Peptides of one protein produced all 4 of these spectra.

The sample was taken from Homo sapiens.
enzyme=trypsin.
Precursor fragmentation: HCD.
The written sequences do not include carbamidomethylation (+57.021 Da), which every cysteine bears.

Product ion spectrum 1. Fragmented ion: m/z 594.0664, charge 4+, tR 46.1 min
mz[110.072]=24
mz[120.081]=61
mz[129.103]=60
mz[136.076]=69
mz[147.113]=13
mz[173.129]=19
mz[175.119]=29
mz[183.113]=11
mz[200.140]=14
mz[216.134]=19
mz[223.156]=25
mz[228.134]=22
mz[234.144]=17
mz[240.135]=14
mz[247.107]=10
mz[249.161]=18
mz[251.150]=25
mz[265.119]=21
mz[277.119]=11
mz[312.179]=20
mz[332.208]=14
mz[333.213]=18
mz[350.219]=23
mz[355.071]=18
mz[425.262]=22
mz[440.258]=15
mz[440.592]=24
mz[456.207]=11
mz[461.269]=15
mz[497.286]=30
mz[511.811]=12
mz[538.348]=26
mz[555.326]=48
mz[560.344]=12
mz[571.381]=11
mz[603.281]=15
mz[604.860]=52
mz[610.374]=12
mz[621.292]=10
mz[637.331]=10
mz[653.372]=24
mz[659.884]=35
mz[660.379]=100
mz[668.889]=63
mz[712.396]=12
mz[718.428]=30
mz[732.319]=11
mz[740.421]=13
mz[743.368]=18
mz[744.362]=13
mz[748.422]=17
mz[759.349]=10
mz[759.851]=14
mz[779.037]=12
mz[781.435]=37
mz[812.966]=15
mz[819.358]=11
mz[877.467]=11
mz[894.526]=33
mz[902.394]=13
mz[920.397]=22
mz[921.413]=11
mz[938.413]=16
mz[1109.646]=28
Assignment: EKDTFESTVQVSKLQDLIHR (99%)
Ions assigned: 110.072 imm. H, 120.081 imm. F, 175.119 y1, 200.140 internal-VQ-CO, 216.134 internal-SK, 223.156 internal-IH-CO, 228.134 internal-VQ, 240.135 b2-H2O, 251.150 internal-IH, 277.119 internal-FE, 312.179 y2, 425.262 y3, 456.207 b4-H2O, 511.811 y8 2+, 538.348 y4, 555.326 y9 2+, 603.281 b5-H2O, 604.860 y10 2+, 621.292 b5, 653.372 y5, 659.884 y11-H2O 2+, 660.379 y11-NH3 2+, 668.889 y11 2+, 718.428 y12 2+, 732.319 b6-H2O, 781.435 y6, 819.358 b7-H2O, 894.526 y7, 920.397 b8-H2O, 938.413 b8, 1109.646 y9

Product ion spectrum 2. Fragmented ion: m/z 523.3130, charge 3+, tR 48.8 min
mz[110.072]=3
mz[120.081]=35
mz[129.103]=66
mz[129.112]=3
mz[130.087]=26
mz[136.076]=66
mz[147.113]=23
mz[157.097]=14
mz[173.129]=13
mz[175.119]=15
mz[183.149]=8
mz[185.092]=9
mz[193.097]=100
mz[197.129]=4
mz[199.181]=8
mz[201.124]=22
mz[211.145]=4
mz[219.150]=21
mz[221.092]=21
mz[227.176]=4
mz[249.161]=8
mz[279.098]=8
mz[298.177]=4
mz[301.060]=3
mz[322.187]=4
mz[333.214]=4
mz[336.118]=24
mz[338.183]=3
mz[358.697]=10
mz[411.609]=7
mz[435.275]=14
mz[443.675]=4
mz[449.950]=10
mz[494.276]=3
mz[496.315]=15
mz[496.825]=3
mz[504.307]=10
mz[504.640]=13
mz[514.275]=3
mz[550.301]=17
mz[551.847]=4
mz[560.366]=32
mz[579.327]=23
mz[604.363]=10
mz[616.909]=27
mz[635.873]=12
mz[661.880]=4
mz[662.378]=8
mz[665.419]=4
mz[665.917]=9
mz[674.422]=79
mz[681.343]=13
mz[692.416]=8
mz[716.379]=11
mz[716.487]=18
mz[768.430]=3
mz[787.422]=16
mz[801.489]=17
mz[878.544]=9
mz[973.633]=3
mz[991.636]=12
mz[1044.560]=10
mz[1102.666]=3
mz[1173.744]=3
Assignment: GYDIKLLRYLSVK (99%)
Ions assigned: 129.103 y1-H2O, 130.087 y1-NH3, 136.076 imm. Y, 147.113 y1, 173.129 internal-LS-CO, 193.097 a2, 199.181 internal-LL-CO, 201.124 internal-LS, 221.092 b2, 227.176 internal-LL, 279.098 internal-YD, 333.214 y3, 336.118 b3, 411.609 y10 3+, 449.950 y11 3+, 496.315 y8 2+, 504.307 y12 3+, 504.640 y12 3+ isotope, 551.847 y9-NH3 2+, 560.366 y9 2+, 616.909 y10 2+, 661.880 b11 2+, 665.419 y11-H2O 2+, 665.917 y11-NH3 2+, 674.422 y11 2+, 878.544 y7, 973.633 y8-H2O, 991.636 y8

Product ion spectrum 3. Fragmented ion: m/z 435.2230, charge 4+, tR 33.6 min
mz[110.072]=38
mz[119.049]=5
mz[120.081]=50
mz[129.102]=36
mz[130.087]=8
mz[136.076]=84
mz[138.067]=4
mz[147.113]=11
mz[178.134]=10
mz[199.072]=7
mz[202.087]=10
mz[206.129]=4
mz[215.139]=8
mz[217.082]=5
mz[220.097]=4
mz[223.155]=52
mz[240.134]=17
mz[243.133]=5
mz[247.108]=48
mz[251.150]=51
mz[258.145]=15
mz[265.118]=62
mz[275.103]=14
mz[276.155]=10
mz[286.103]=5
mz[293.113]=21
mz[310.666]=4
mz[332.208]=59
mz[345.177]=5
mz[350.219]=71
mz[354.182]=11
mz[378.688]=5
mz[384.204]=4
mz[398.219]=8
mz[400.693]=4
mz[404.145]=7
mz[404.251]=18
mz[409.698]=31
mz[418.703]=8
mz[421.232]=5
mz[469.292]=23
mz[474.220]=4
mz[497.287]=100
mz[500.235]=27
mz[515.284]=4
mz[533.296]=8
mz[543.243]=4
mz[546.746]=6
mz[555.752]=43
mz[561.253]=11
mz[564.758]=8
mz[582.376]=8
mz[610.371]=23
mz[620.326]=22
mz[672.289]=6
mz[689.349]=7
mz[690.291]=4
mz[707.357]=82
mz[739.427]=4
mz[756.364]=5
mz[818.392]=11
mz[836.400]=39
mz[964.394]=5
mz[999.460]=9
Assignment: HIVFLEYESSEKEK (99%)
Ions assigned: 110.072 imm. H, 120.081 imm. F, 129.102 y1-H2O, 130.087 y1-NH3, 136.076 imm. Y, 147.113 y1, 199.072 internal-ES-H2O, 215.139 internal-LE-CO, 217.082 internal-ES, 223.155 a2, 243.133 internal-LE, 251.150 b2, 258.145 y2-H2O, 265.118 internal-EY-CO, 275.103 internal-EY-H2O, 276.155 y2, 293.113 internal-EY, 310.666 y5 2+, 332.208 b3-H2O, 345.177 y6-H2O 2+, 350.219 b3, 354.182 y6 2+, 404.251 y3, 409.698 y7-H2O 2+, 418.703 y7 2+, 469.292 a4, 474.220 internal-SEKE, 497.287 b4, 500.235 y8 2+, 515.284 y4-H2O, 533.296 y4, 555.752 y9-H2O 2+, 564.758 y9 2+, 582.376 a5, 610.371 b5, 620.326 y5, 689.349 y6-H2O, 707.357 y6, 818.392 y7-H2O, 836.400 y7, 999.460 y8

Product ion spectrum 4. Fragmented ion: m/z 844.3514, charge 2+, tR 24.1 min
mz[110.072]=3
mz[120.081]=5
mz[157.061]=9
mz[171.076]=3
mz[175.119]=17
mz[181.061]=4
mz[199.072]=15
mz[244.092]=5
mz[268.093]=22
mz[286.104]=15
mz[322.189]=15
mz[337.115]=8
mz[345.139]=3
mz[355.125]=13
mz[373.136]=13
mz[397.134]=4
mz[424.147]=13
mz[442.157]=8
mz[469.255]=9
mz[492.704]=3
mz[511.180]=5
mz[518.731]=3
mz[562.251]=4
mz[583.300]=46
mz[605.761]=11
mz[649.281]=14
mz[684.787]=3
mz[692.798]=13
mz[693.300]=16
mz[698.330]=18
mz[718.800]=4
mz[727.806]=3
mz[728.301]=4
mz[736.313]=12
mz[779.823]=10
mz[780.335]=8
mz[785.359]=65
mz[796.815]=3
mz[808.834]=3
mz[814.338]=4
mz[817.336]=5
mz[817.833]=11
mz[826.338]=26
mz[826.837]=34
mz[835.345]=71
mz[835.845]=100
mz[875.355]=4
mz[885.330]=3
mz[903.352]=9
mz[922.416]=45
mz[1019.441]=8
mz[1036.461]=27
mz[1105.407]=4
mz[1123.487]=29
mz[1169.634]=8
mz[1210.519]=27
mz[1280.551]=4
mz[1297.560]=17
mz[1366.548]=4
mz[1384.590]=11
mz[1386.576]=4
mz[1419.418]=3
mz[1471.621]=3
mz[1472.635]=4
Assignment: (+42.01)-SSSSSSSNHSDNFFR (99%)
Ions assigned: 110.072 imm. H, 120.081 imm. F, 175.119 y1, 199.072 b2-H2O, 286.104 b3-H2O, 322.189 y2, 373.136 b4-H2O, 469.255 y3, 518.731 y8 2+, 562.251 y9 2+, 583.300 y4, 605.761 y10 2+, 649.281 y11 2+, 692.798 y12 2+, 693.300 y12 2+ isotope, 698.330 y5, 727.806 y13-NH3 2+, 728.301 y13-NH3 2+ isotope, 736.313 y13 2+, 779.823 y14 2+, 785.359 y6, 835.345 precursor-H2O 2+, 835.845 precursor-NH3 2+, 875.355 a9, 885.330 b9-H2O, 903.352 b9, 922.416 y7, 1019.441 y8-NH3, 1036.461 y8, 1105.407 b11, 1123.487 y9, 1210.519 y10, 1297.560 y11, 1384.590 y12, 1471.621 y13, 1472.635 y13 isotope

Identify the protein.
Phosphatidylinositol-3,5-bisphosphate 3-phosphatase MTMR14 (MTMR14, Q8NCE2).

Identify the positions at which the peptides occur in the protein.
HIVFLEYESSEKEK (88-101), EKDTFESTVQVSKLQDLIHR (100-119), GYDIKLLRYLSVK (197-209), SSSSSSSNHSDNFFR (512-526).

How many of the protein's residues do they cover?
Coverage by residue: 60 of 650 (9%).